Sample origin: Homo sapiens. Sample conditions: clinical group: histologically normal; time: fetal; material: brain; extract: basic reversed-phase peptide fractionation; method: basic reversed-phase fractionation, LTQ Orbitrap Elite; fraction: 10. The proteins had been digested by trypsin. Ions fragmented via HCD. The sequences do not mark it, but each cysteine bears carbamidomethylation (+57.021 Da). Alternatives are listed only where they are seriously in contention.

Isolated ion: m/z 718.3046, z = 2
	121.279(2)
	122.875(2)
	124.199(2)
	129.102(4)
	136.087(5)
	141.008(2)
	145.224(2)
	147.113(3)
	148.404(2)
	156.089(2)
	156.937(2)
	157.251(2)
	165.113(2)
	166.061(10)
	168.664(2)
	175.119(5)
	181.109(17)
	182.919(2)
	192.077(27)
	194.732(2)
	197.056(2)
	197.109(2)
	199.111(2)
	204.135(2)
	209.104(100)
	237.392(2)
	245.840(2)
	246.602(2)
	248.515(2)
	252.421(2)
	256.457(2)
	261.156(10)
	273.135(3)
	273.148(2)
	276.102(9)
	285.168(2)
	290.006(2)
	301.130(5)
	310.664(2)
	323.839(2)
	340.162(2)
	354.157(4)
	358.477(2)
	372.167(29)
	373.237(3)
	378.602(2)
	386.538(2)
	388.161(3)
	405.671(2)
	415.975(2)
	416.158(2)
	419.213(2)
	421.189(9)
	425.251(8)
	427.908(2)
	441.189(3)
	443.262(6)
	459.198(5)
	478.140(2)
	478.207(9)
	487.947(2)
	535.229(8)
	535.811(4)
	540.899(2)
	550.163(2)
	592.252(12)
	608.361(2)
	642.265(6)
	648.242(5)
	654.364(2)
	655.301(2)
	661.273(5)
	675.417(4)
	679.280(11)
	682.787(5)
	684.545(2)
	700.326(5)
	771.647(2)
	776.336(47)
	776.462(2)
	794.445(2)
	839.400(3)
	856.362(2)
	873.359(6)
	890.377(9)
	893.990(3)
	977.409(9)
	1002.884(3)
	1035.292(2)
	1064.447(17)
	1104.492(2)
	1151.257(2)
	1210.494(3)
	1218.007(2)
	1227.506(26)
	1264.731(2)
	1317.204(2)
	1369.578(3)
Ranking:
1. AHYSSNPSGGGCGGK | 99%
Molecular formula: C57H86N20O22S
Explained intensity: 64%
Taxon: Homo sapiens
Precursor neutral mass: 1434.595 Da
Order taken from the database: none
Explained peaks: 129.102 -> y1-H2O, 147.113 -> y1, 181.109 -> a2, 204.135 -> y2, 209.104 -> b2, 261.156 -> y3, 273.135 -> internal-HY-CO, 301.130 -> internal-HY, 354.157 -> b3-H2O, 372.167 -> b3, 388.161 -> internal-HYS, 421.189 -> y4, 441.189 -> b4-H2O, 459.198 -> b4, 478.207 -> y5, 535.229 -> y6, 592.252 -> y7, 642.265 -> b6-H2O, 661.273 -> y8-H2O, 679.280 -> y8, 682.787 -> y14(2+), 776.336 -> y9, 873.359 -> y10-NH3, 890.377 -> y10, 977.409 -> y11, 1064.447 -> y12, 1227.506 -> y13